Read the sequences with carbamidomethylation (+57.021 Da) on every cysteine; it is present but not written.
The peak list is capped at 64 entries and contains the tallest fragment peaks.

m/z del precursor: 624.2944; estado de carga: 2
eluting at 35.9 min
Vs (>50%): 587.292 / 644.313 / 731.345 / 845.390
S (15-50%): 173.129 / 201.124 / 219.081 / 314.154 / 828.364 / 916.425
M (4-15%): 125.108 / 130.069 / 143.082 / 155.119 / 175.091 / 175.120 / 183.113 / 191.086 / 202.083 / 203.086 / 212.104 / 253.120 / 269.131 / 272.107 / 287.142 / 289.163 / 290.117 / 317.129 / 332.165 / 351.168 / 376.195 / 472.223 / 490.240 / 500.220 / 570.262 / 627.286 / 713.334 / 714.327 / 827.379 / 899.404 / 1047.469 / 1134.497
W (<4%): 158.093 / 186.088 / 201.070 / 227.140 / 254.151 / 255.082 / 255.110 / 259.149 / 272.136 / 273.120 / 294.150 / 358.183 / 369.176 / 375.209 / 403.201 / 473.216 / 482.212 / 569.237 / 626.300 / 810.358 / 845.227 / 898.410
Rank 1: LSMANSGPNSNR, near certain, 99%
Modified residues: none | Elemental formula: C48H82N18O19S | Calculated monoisotopic mass: 1246.5724 Da | Mass error: +1.5 ppm | Share of listed intensity explained: 89% | Protein match: RING-type E3 ubiquitin-protein ligase PPIL2 (PPIL2, Q13356) | Residues: 366-377 | Neutral mass: 1246.574 Da | Order not fixed by the main ion series: none
Identified fragments:
| m/z | ion |
|---|---|
| 158.09 | y1-NH3 |
| 173.13 | a2 |
| 175.09 | int. MA-CO |
| 175.12 | y1 |
| 183.11 | b2-H2O |
| 186.09 | int. AN |
| 191.09 | int. SM-CO |
| 201.07 | int. SM-H2O |
| 201.12 | b2 |
| 202.08 | int. NS |
| 203.09 | int. MA |
| 212.10 | int. PN |
| 219.08 | int. SM |
| 255.11 | int. ANS-H2O |
| 272.11 | int. SMA-H2O |
| 272.14 | y2-NH3 |
| 273.12 | int. ANS |
| 289.16 | y2 |
| 290.12 | int. SMA |
| 314.15 | b3-H2O |
| 317.13 | int. MAN |
| 332.17 | b3 |
| 358.18 | y3-H2O |
| 375.21 | a4 |
| 376.20 | y3 |
| 403.20 | b4 |
| 472.22 | y4-H2O |
| 473.22 | y4-NH3 |
| 490.24 | y4 |
| 500.22 | b5-NH3 |
| 570.26 | y5-NH3 |
| 587.29 | y5 |
| 626.30 | y6-H2O |
| 627.29 | y6-NH3 |
| 644.31 | y6 |
| 713.33 | y7-H2O |
| 731.35 | y7 |
| 827.38 | y8-H2O |
| 828.36 | y8-NH3 |
| 845.39 | y8 |
| 898.41 | y9-H2O |
| 899.40 | y9-NH3 |
| 916.43 | y9 |
| 1047.47 | y10 |
| 1134.50 | y11 |

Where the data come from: Taxon: Homo sapiens. The data were collected using HCD fragmentation.